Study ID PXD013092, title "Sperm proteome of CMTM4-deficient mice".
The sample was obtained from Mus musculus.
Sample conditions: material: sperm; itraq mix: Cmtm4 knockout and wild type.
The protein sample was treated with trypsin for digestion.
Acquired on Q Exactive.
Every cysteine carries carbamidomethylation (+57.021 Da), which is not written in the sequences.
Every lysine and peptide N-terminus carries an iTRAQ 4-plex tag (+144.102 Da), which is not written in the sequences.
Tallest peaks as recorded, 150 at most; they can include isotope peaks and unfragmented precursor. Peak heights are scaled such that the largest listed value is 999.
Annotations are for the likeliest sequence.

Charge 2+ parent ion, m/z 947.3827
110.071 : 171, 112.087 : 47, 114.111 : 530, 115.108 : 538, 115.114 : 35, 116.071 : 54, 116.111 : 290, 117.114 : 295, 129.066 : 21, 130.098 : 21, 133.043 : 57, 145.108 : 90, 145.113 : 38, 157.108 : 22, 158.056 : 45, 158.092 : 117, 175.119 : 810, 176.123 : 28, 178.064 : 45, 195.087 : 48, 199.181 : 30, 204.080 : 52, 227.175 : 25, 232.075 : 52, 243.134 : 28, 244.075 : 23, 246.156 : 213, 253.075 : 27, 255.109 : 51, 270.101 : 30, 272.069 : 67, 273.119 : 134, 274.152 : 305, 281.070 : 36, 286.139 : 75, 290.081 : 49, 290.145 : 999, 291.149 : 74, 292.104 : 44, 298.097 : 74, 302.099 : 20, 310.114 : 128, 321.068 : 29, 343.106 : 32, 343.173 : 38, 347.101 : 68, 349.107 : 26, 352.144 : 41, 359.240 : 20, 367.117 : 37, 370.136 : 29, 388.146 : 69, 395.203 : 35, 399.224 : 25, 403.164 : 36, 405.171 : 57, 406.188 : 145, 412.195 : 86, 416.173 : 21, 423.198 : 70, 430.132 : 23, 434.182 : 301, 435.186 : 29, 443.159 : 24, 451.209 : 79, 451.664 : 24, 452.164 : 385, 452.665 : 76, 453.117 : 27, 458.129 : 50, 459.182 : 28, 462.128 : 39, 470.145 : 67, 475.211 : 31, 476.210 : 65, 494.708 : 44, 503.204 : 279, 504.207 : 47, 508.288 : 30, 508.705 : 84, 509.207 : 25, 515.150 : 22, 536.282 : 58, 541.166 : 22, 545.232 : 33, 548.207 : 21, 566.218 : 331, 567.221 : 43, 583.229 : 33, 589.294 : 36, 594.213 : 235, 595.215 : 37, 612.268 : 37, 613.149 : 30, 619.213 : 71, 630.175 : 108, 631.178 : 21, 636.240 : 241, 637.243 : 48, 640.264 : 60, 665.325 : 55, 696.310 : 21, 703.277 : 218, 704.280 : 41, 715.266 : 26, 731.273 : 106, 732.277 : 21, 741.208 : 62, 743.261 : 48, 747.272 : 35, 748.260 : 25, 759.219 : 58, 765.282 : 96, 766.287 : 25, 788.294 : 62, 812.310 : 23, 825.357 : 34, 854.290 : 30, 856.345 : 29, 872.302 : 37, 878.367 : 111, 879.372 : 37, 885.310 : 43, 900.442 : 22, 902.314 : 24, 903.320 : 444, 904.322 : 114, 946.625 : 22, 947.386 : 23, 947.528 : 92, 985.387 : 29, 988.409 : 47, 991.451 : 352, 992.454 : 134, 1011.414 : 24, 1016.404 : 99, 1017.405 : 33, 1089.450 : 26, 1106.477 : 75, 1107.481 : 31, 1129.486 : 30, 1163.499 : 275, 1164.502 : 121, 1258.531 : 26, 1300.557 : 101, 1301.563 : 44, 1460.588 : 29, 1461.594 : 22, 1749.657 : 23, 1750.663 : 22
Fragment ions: 175.119 -> y(1) +R, 290.145 -> y(2) +D, 405.171 -> y(3) +D, 476.210 -> y(4) +A, 636.240 -> y(5) +C, 765.282 -> y(6) +E, 878.367 -> y(7) +L, 991.451 -> y(8) +L, 1106.477 -> y(9) +D, 1163.499 -> y(10) +G, 1300.557 -> y(11) +H, 1460.588 -> y(12) +C, 274.152 -> b(1) +E, 434.182 -> b(2) +C, 594.213 -> b(3) +C, 731.273 -> b(4) +H, 788.294 -> b(5) +G, 903.320 -> b(6) +D, 1016.404 -> b(7) +L, 508.705 -> b(7)++, 1129.486 -> b(8) +L, 1258.531 -> b(9) +E, 157.108 -> y(1)-H2O, 158.092 -> y(1)-NH3, 273.119 -> y(2)-NH3, 388.146 -> y(3)-NH3, 459.182 -> y(4)-NH3, 619.213 -> y(5)-NH3, 747.272 -> y(6)-H2O, 748.260 -> y(6)-NH3, 1089.450 -> y(9)-NH3, 545.232 -> y(9)-NH3++, 416.173 -> b(2)-H2O, 885.310 -> b(6)-H2O, 246.156 -> a(1), 406.188 -> a(2), 566.218 -> a(3), 703.277 -> a(4), 988.409 -> a(7), 947.386 -> parent++, 195.087 -> internal HG, 199.181 -> internal LL-CO, 204.080 -> internal CA-CO, 227.175 -> internal LL, 232.075 -> internal CA, 243.134 -> internal LE, 270.101 -> internal CH-CO, 272.069 -> internal EC-H2O, 286.139 -> internal GDL, 290.081 -> internal EC, 298.097 -> internal CH, 302.099 -> internal ADD, 310.114 -> internal HGD, 321.068 -> internal CC, 347.101 -> internal CAD, 399.224 -> internal GDLL, 403.164 -> internal LEC, 423.198 -> internal HGDL, 458.129 -> internal CCH, 462.128 -> internal CADD, 470.145 -> internal CHGD, 515.150 -> internal CCHG, 110.071 -> immonium H, 112.087 -> immonium R-NH3, 133.043 -> immonium C(cam), 145.108 -> intact tag, 114.111 -> reporter, 115.108 -> reporter, 115.114 -> reporter, 116.111 -> reporter, 117.114 -> reporter, 176.123 -> y(1) M+1, 291.149 -> y(2) M+1, 435.186 -> b(2) M+1, 509.207 -> b(7)++ M+1, 567.221 -> a(3) M+1, 595.215 -> b(3) M+1, 637.243 -> y(5) M+1, 704.280 -> a(4) M+1, 732.277 -> b(4) M+1, 766.287 -> y(6) M+1, 879.372 -> y(7) M+1, 904.322 -> b(6) M+1, 992.454 -> y(8) M+1, 1017.405 -> b(7) M+1, 1107.481 -> y(9) M+1, 1164.502 -> y(10) M+1, 1301.563 -> y(11) M+1, 1461.594 -> y(12) M+1
Best match: ECCHGDLLECADDR 99%
Formula: C70[13C]3H116N23[15N]O29S3
Bonds covered: 13 of 13
Order not fixed by the main ion series: none